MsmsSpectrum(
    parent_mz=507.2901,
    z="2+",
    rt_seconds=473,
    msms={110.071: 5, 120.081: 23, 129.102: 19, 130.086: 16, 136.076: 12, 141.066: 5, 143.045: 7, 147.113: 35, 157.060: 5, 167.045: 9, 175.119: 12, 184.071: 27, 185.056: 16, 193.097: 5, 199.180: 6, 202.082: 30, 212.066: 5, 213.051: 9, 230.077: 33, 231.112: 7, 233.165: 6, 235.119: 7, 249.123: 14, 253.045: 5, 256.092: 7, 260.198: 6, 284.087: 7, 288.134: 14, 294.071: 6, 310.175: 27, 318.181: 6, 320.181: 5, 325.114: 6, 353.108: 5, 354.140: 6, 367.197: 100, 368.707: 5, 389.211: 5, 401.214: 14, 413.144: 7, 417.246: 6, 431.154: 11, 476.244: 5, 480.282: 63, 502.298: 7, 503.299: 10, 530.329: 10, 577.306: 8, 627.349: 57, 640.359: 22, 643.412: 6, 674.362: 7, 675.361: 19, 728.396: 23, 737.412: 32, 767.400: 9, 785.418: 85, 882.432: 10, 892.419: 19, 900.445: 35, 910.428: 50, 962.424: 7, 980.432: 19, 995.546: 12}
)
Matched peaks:
- y1 +R, 175.12
- y3 +LE, 417.25
- y4 +L, 530.33
- y5 +L, 643.41
- b3-NH3, 354.14
Top candidate: QNQLLLER (confidence 90%)
Mods: none
Molecular formula: C43H76N14O14
Monoisotopic mass: 1012.5665 Da
Intensity explained: 4%
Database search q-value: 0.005
Precursor neutral mass: 1012.566 Da

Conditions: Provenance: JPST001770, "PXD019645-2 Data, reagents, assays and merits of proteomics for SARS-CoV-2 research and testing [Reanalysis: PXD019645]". The digestion used trypsin. The mass spectrometer used for acquisition was Orbitrap Fusion Lumos.